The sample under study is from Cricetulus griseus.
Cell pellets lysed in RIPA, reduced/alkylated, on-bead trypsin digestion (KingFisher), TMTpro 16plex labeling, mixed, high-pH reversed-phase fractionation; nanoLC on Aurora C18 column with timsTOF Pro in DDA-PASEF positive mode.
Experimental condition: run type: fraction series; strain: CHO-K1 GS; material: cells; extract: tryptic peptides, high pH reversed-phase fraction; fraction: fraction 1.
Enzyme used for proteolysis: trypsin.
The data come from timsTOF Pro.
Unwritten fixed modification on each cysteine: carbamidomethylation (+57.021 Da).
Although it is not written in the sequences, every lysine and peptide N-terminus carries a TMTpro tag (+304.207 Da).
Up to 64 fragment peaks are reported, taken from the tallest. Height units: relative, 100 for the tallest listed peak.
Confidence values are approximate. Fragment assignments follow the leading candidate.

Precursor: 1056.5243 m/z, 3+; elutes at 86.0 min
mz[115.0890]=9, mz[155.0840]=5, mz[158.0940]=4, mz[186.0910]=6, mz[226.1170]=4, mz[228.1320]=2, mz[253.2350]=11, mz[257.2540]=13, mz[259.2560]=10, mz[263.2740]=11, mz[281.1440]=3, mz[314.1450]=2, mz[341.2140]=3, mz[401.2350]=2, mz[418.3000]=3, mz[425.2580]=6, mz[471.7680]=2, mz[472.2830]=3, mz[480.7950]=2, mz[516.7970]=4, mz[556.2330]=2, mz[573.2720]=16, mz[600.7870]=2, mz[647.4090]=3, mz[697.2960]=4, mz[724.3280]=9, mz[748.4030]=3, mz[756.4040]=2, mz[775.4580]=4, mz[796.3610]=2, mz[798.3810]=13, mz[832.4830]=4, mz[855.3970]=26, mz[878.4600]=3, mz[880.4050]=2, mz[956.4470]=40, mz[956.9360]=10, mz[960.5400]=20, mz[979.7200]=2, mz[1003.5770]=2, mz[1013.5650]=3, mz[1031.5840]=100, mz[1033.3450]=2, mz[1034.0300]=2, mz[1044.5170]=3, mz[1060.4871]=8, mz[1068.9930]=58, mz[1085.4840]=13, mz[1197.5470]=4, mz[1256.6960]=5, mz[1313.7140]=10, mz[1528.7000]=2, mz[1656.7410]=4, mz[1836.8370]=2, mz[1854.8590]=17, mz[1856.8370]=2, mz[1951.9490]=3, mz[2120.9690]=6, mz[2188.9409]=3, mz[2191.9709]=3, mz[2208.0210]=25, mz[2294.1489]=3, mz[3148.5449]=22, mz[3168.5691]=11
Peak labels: y5 (573.2720) | y7 +PQ (798.3810) | y8 +G (855.3970) | y9 +T (956.4470) | y10 +E (1085.4840) | y15 (1528.7000) | y16 +Q (1656.7410) | y18 +PT (1854.8590) | y21++ +PQG (1068.9930) | y22 +A (2208.0210) | b1 +L (418.3000) | b4 +AGT (647.4090) | b5 +Q (775.4580) | b6 +G (832.4830) | b7 +Q (960.5400) | b8 +A (1031.5840) | b10 +PQ (1256.6960) | b11 +G (1313.7140) | y1-NH3 (158.0940) | y5-NH3 (556.2330) | y18-H2O (1836.8370) | y21-NH3++ (1060.4871) | b8-H2O (1013.5650) | b18-H2O (1951.9490) | int. PQ (226.1170) | int. QGQ (314.1450)
Top hit: LAGTQGQAPQGPTQDGGTLETGPQGDEPR
Match confidence: 99%
Modified residues: only the fixed ones; Formula: C125[13C]7H212N38[15N]2O50; Calculated monoisotopic mass: 3166.5452 Da; Share of listed intensity explained: 67%; Backbone bonds with an ion: 15 of 28; Precursor neutral mass: 3166.551 Da